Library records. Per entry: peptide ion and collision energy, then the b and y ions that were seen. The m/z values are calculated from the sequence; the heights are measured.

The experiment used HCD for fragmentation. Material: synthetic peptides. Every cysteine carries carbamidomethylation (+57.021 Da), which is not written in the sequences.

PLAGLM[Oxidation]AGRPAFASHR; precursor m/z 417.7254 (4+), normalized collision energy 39
156.5926 80 y2++
175.1190 999 y1+
200.1086 60 y3++
211.1441 440 b2+
235.6271 50 y4++
282.1812 190 b3+
312.1779 220 y2+
339.2027 420 b4+
393.2063 130 y7++
399.2099 529 y3+
442.2446 40 b9++
452.2867 220 b5+
470.2470 450 y4+
471.2568 130 y8++
490.7709 30 b10++
499.7676 330 y9++
526.2895 110 b11++
535.2861 839 y10++
599.3221 20 b6+
608.8038 180 y11++
617.3154 190 y5+
688.3525 130 y6+
693.8566 30 y13++
729.3751 30 y14++
785.4053 639 y7+

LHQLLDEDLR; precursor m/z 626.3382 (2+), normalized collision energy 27
175.1190 30 y1+
251.1503 999 b2+
288.2030 559 y2+
379.2088 350 b3+
403.2299 30 y3+
492.2929 120 b4+
501.2667 10 y8++
532.2725 80 y4+
569.7962 629 y9++
605.3770 70 b5+
647.2995 120 y5+
720.4039 40 b6+
760.3835 170 y6+
849.4465 10 b7+
873.4677 280 y7+
964.4734 130 b8+
1001.5262 629 y8+

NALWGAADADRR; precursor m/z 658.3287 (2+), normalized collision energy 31
175.1190 350 y1+
186.0873 480 b2+
299.1714 749 b3+
331.2201 999 y2+
387.6963 20 y7++
416.2070 90 y8++
446.2470 20 y3+
485.2507 170 b4+
509.2467 380 y9++
517.2841 360 y4+
542.2722 100 b5+
565.7887 320 y10++
601.3073 130 y11++
613.3093 80 b6+
632.3110 100 y5+
684.3464 30 b7+
703.3482 120 y6+
774.3853 40 y7+
799.3734 80 b8+
831.4067 240 y8+
870.4105 10 b9+
985.4374 100 b10+
1017.4861 210 y9+
1130.5702 40 y10+
1141.5385 80 b11+

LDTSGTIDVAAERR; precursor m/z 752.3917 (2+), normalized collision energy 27
175.1190 70 y1+
229.1183 30 b2+
330.1660 10 b3+
331.2201 100 y2+
408.7198 10 y7++
515.7856 20 y9++
544.2964 30 y10++
575.2672 30 b6+
587.8124 40 y11++
602.3369 20 y5+
638.3362 999 y12++
688.3512 50 b7+
695.8497 40 y13++
701.4053 240 y6+
803.3781 110 b8+
816.4323 20 y7+
902.4465 10 b9+
1173.5634 20 b12+
1174.6174 40 y11+

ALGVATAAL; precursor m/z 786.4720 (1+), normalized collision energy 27
185.1284 50 b2+
203.1390 90 y2+
242.1499 90 b3+
341.2183 150 b4+
375.2238 120 y4+
412.2554 529 b5+
446.2609 250 y5+
513.3031 400 b6+
584.3402 999 b7+
602.3508 150 y7+
655.3774 969 b8+

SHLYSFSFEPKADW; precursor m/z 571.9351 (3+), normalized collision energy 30
205.0972 849 y1+
225.0982 310 b2+
251.1264 200 b4++
308.6581 110 y5++
320.1241 50 y2+
338.1823 340 b3+
391.1612 20 y3+
411.6927 40 b7++
446.7136 20 y7++
501.2456 180 b4+
519.2562 80 y4+
588.2776 180 b5+
616.3090 999 y5+
735.3461 110 b6+
745.3515 140 y6+
822.3781 240 b7+
892.4199 90 y7+
969.4465 30 b8+
979.4520 60 y8+
1098.4891 40 b9+

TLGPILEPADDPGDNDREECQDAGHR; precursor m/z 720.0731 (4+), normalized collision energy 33
175.1190 110 y1+
215.1390 90 b2+
272.1605 30 b3+
312.1779 10 y2+
369.1993 60 y3+
440.2365 300 y4+
482.2973 90 b5+
555.2634 60 y5+
585.9081 190 y15+++
595.3813 30 b6+
629.2731 90 y10++
683.3220 30 y6+
686.7866 20 y11++
718.6227 90 y19+++
724.4240 60 b7+
743.8080 170 y12++
801.3215 60 y13++
829.8322 220 y14++
843.3526 30 y7+
878.3586 999 y15++
935.8721 70 y16++
972.3952 10 y8+
993.3856 80 y17++
1028.9041 70 y18++
1077.4305 120 y19++
1101.4377 20 y9+
1141.9518 10 y20++

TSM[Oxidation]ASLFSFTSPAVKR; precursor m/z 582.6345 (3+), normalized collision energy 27
175.1190 70 y1+
189.0870 360 b2+
285.6897 300 y5++
303.2139 40 y2+
329.2057 170 y6++
336.1224 110 b3+
379.7296 120 y7++
402.2823 20 y3+
407.1595 80 b4+
453.2638 110 y8++
473.3195 50 y4+
494.1915 40 b5+
496.7798 210 y9++
570.3722 559 y5+
607.2756 60 b6+
626.8561 220 y11++
657.4042 420 y6+
670.3721 619 y12++
705.8906 999 y13++
754.3440 50 b7+
758.4519 440 y7+
779.4083 859 y14++
822.9243 170 y15++
841.3760 40 b8+
905.5203 150 y8+
988.4445 10 b9+
992.5524 220 y9+
1139.6207 90 y10+
1252.7048 20 y11+

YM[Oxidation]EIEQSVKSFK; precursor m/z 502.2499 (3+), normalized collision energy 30
147.1128 999 y1+
255.1577 37 y4++
294.1812 130 y2+
304.6920 74 y5++
311.1060 351 b2+
348.2080 74 y6++
381.2133 444 y3+
412.2372 148 y7++
440.1486 204 b3+
476.7585 296 y8++
509.3082 278 y4+
553.2327 148 b4+
597.8219 870 y10++
608.3766 222 y5+
671.3396 574 y11++
682.2753 92 b5+
695.4086 500 y6+
823.4672 222 y7+
952.5098 426 y8+
1065.5939 185 y9+

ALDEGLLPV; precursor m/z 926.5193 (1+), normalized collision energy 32
185.1284 110 b2+
215.1390 579 y2+
300.1554 529 b3+
328.2231 190 y3+
429.1980 60 b4+
486.2195 799 b5+
599.3035 999 b6+
712.3876 130 b7+

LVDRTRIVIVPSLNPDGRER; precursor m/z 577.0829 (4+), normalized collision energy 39
175.1190 679 y1+
213.1598 60 b2+
259.1457 999 y4++
304.1616 60 y2+
316.6592 120 y5++
365.1855 240 y6++
371.2219 100 b6++
427.7640 20 b7++
460.2627 20 y3+
477.2982 70 b8++
484.2878 50 b4+
517.2841 140 y4+
522.2651 40 y9++
533.8402 160 b9++
570.7914 260 y10++
583.3744 260 b10++
585.3355 30 b5+
620.3256 40 y11++
632.3110 60 y5+
675.4168 320 b12++
729.3638 70 y6+
731.9589 80 b13++
741.4366 30 b6+
788.9803 120 b14++
837.5067 70 b15++
895.0201 120 b16++

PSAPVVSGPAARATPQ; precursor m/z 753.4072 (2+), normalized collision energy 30
147.0764 71 y1+
185.0921 121 b2+
244.1292 515 y2+
256.1292 323 b3+
345.1768 20 y3+
353.1819 91 b4+
452.2504 232 b5+
527.7856 20 y11++
551.3188 161 b6+
572.3151 40 y5+
625.8462 444 y13++
631.8462 50 b14++
638.3508 61 b7+
643.3522 40 y6+
661.3647 141 y14++
680.3726 10 b15++
695.3723 30 b8+
714.3893 10 y7+
811.4421 353 y8+
863.4622 10 b10+
868.4636 545 y9+
955.4955 999 y10+
1054.5640 484 y11+
1153.6324 111 y12+
1250.6852 525 y13+
1262.6852 141 b14+
1321.7223 50 y14+
1408.7543 40 y15+

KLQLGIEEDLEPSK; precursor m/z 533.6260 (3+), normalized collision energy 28
147.1128 60 y1+
234.1448 90 y2+
242.1863 20 b2+
270.6788 50 b5++
287.1658 20 y5++
331.1976 999 y3+
344.6792 20 y6++
370.2449 140 b3+
391.7422 20 b7++
409.2005 10 y7++
460.2402 290 y4+
473.7218 20 y8++
483.3289 150 b4+
513.7769 20 b9++
530.2639 20 y9++
540.3504 719 b5+
573.3243 280 y5+
615.3167 20 y11++
653.4344 669 b6+
688.3512 500 y6+
782.4771 310 b7+
817.3938 539 y7+
911.5197 30 b8+
946.4364 280 y8+
1026.5466 200 b9+
1139.6306 30 b10+